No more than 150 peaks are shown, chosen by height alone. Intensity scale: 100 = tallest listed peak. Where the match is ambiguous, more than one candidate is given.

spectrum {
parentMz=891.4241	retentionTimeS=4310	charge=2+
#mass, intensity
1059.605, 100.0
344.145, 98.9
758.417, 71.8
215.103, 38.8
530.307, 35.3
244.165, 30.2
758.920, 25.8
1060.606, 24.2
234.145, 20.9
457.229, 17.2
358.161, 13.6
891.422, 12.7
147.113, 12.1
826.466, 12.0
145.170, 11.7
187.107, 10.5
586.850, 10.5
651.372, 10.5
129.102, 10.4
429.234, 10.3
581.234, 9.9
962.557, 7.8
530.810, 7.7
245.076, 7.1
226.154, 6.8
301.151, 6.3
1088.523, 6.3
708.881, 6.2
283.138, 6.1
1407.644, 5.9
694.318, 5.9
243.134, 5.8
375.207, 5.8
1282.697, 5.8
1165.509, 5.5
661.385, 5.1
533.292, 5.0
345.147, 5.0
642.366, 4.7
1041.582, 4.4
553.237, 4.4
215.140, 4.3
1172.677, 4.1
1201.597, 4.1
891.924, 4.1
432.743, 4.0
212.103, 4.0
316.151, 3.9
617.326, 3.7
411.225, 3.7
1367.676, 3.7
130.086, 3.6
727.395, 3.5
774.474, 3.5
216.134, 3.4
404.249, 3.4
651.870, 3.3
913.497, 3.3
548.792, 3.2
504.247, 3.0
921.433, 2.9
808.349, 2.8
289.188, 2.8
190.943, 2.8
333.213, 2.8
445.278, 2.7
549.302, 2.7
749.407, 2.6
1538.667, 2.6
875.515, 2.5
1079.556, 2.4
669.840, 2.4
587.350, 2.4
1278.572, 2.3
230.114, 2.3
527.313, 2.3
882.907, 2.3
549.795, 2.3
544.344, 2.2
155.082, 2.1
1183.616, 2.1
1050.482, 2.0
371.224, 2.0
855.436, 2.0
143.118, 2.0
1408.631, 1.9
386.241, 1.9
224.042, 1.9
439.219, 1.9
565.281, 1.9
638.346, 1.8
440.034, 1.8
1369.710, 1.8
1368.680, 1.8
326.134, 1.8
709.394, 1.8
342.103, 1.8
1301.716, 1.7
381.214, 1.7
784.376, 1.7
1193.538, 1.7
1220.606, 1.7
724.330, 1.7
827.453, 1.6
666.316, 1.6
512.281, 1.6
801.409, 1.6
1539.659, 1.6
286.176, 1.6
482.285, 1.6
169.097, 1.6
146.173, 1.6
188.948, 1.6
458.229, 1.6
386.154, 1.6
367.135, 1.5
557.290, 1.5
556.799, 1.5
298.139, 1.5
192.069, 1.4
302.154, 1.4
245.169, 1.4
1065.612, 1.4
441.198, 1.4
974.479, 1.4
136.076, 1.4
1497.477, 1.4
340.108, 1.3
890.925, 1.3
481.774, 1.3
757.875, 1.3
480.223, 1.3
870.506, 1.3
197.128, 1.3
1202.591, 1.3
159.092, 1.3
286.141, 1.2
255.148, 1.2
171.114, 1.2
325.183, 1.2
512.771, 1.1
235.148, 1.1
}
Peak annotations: y1 = 147.113, y2 = 244.165, y3 = 375.207, y4 = 504.247, y5 = 617.326, y8 = 974.479, y9 = 1088.523, y10 = 1201.597, y11++ = 669.840, y13++ = 784.376, b2 = 215.103, b5 = 581.234, b6 = 694.318, b7 = 808.349, b8 = 921.433, b9 = 1050.482, b10 = 1165.509, b11 = 1278.572, b12 = 1407.644, b13 = 1538.667, y1-H2O = 129.102, y1-NH3 = 130.086, y2-H2O = 226.154, y10-H2O = 1183.616, a2 = 187.107, a3 = 301.151, a5 = 553.237, a6 = 666.316, parent-NH3++ = 882.907, parent++ = 891.422, int(IED) = 358.161, int(NDH) = 367.135, y2 isotope = 245.169, a3 isotope = 302.154, parent++ isotope = 891.924, y10 isotope = 1202.591, b13 isotope = 1539.659
Rank 1: DVNDHINIEDIEMPK
ID confidence: secure, 99%
Modified residues: none | Monoisotopic mass: 1780.8302 Da | Cleavages seen: 12 of 14 | Species: Desulfovibrio ferrophilus | Order not shown by the fragments: D1-V2, N3-D4

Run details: The biological material was derived from Desulfovibrio ferrophilus. Sample details: strain: IS5; material: whole cells. The digestion used trypsin. MS/MS acquired on Q Exactive HF.